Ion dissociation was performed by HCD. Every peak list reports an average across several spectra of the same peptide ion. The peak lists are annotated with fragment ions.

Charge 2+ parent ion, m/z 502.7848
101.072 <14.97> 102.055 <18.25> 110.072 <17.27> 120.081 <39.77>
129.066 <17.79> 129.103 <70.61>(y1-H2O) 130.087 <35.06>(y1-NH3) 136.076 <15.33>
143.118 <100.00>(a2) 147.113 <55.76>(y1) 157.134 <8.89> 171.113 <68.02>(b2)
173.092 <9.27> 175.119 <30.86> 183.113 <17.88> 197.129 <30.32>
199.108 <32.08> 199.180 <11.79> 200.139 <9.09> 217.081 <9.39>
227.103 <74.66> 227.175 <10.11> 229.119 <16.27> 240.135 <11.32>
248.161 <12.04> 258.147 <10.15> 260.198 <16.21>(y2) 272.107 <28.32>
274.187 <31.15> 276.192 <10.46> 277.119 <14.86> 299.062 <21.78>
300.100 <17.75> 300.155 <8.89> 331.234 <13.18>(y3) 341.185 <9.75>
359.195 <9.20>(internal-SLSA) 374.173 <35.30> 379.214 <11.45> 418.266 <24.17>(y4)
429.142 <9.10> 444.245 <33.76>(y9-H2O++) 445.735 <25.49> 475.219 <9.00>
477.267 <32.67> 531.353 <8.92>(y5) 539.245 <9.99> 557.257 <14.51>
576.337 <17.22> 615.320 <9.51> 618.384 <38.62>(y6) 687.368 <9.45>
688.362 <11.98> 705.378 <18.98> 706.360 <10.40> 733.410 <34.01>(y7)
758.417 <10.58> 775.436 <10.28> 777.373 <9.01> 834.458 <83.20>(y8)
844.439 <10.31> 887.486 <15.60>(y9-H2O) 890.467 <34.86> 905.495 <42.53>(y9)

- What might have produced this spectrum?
  1) VATDSLSAIK | 99%

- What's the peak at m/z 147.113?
  The peak at m/z 147.113 is the ion y1, which here means the last residue (K), charge 1+.

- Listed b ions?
  b2.

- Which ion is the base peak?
  Ion a2 is the peak at m/z 143.118: the first 2 residues (VA), charge 1+, minus CO.

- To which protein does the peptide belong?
  PFL-like enzyme TdcE (tdcE, P42632), residues 536 to 545.